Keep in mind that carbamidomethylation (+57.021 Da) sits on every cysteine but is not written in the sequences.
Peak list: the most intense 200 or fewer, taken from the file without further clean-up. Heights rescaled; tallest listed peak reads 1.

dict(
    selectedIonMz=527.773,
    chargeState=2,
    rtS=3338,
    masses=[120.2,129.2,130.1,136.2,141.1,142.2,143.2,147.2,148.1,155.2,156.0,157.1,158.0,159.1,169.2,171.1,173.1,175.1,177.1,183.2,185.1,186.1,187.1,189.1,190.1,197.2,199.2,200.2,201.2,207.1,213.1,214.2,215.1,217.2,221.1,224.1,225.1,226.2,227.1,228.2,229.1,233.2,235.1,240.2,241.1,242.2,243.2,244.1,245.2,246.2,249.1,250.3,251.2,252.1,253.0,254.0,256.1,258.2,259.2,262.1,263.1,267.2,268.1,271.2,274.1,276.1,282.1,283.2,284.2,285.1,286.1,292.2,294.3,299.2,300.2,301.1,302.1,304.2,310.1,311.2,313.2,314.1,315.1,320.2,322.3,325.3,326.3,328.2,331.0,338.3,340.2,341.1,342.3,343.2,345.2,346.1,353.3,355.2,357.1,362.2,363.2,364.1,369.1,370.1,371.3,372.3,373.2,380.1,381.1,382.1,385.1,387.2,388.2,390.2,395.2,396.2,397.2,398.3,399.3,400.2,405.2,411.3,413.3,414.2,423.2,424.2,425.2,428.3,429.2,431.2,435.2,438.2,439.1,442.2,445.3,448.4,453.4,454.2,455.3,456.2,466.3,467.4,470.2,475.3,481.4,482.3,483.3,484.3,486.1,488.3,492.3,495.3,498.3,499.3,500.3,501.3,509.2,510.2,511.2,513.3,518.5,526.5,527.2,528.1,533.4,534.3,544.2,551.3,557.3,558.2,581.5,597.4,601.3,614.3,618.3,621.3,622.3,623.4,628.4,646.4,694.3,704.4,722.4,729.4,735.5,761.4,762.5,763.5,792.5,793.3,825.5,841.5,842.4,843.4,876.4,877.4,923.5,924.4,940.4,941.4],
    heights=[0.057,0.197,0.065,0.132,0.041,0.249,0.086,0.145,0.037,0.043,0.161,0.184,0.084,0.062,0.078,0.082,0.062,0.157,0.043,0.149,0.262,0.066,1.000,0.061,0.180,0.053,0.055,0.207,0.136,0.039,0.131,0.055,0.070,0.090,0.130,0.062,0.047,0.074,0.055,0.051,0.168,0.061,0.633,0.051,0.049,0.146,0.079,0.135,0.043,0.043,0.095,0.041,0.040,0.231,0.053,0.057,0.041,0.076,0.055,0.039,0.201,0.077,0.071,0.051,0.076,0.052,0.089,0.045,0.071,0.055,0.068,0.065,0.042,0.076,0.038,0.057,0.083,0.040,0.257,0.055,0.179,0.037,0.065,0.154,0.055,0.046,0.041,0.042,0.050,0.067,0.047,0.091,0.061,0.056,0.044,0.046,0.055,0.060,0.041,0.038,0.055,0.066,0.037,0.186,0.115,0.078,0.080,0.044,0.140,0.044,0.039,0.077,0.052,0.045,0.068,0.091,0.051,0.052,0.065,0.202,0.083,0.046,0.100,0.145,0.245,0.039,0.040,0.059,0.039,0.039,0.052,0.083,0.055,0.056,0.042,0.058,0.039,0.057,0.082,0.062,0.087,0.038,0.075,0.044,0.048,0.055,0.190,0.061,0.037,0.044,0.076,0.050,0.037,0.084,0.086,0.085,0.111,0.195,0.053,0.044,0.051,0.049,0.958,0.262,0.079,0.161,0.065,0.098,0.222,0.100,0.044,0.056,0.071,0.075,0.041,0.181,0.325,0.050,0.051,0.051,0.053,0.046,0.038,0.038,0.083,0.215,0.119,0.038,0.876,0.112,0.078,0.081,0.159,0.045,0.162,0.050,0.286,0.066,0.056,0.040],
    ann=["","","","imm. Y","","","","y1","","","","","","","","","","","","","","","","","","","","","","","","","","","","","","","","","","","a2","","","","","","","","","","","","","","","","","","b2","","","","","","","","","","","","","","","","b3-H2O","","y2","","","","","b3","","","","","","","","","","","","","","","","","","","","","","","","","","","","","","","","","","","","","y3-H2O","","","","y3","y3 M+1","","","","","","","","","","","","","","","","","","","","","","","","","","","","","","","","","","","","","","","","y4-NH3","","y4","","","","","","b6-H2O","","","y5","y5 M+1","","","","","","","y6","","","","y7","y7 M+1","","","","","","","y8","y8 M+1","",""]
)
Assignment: MMGLAQLYK (65%) or MMGLAQIYK (35%)
Precursor neutral mass: 1053.531 Da

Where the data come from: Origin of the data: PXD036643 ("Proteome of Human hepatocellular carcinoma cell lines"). Organism(s): Homo sapiens. Sample conditions: run type: fraction series; strain: HCCLM3; material: cultured cells; health: hepatocellular carcinoma; medium: DMEM with 10% fetal bovine serum; extract: whole-cell lysate tryptic peptides, high-pH reversed-phase fractionated; fraction: 6. The enzyme used for digestion was trypsin. Peptides were fragmented with HCD and the spectra were recorded on Q Exactive HF. Fragment m/z values are accurate only to about 0.5.